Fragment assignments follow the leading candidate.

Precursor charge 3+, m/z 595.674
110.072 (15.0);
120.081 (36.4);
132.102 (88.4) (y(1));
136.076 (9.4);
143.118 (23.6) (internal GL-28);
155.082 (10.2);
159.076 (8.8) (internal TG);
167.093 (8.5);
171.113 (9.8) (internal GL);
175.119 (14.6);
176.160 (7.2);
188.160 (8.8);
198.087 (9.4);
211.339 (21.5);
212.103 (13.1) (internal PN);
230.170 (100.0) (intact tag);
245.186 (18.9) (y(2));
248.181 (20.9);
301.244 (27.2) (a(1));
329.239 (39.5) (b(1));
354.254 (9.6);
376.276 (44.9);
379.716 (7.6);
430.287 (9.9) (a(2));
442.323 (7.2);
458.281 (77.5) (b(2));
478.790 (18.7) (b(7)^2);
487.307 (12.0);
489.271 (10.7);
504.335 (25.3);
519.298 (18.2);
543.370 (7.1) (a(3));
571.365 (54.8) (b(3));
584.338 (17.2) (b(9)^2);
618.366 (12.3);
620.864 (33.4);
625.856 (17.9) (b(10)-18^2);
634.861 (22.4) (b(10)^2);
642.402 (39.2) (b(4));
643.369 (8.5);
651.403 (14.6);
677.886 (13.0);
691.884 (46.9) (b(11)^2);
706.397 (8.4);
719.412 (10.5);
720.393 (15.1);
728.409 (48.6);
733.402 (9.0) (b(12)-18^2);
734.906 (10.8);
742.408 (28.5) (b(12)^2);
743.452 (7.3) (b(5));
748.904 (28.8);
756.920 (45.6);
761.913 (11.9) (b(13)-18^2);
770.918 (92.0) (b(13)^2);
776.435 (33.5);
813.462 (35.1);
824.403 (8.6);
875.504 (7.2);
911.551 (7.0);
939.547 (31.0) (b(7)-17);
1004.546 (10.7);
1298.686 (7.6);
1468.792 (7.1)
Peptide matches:
1) [+229.1629]-VELATGRPNTNTGLL: 99%
PTMs: a TMT 6/10/11-plex tag on the N-terminus | Elemental formula: C74[13C]4H134N21[15N]O25 | Monoisotopic mass: 1783.9995 Da | Intensity explained: 55% | Backbone bonds with an ion: 12 of 14 | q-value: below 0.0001 | Organism: Synechococcus sp.

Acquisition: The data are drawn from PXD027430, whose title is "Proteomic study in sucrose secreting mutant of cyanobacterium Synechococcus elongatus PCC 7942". Sample from Synechococcus elongatus PCC 7942 = FACHB-805. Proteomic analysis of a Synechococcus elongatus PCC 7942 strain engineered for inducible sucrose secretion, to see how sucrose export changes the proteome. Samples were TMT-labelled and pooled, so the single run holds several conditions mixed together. Recorded for this sample: strain: PCC 7942. Protein digestion was performed with trypsin. The peptides were measured on Q Exactive HF.